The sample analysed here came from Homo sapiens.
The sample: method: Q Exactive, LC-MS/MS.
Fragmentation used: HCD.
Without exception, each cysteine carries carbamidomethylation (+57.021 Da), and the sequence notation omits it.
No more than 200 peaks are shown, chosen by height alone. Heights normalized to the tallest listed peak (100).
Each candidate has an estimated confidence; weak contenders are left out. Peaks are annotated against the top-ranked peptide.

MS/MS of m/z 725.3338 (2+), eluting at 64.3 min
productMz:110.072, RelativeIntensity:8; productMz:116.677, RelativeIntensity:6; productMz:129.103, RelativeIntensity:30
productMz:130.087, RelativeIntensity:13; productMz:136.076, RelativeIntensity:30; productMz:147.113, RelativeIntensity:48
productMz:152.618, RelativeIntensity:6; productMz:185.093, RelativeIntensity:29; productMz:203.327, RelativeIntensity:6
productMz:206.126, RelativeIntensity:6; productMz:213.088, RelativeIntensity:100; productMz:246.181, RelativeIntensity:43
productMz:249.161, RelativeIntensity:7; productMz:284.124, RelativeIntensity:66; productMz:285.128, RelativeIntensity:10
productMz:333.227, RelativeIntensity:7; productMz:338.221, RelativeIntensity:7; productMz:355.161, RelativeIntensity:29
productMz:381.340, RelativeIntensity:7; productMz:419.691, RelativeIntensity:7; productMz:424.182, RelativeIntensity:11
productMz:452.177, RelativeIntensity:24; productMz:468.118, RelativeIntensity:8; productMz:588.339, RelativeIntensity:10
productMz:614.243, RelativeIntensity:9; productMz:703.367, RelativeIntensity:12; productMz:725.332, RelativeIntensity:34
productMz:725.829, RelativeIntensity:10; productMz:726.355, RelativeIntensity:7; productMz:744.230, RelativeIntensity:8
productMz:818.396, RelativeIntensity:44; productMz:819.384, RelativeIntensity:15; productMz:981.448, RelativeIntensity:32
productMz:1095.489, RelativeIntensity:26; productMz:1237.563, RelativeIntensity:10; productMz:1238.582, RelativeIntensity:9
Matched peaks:
  213.088 b2
  284.124 b3
  147.113 y1
  818.396 y7
  246.181 y2
  725.332 parent^2
  981.448 y8
  129.103 y1-H2O
  136.076 immonium Y
  185.093 a2
  355.161 b4
  1095.489 y9
  452.177 b5-NH3
  130.087 y1-NH3
  703.367 y6
  588.339 y5
  285.128 b3 M+1
  1237.563 y11
  725.829 parent^2 M+1
Candidates, best first:
* PDAANYN(deam)DINDVK (confidence 0.98)
PTMs: deamidation on N7 | Chemical formula: C61H92N16O25 | Calculated monoisotopic mass: 1448.6420 Da | Precursor error: +7.6 ppm | Bonds covered: 9 of 12 | Protein match: Inorganic pyrophosphatase (PPA1, Q15181) | Residues: 164-176 | Protein's organism: Homo sapiens | Observed mass: 1448.653 Da | Order not fixed by the main ion series: P1-D2, I9-D11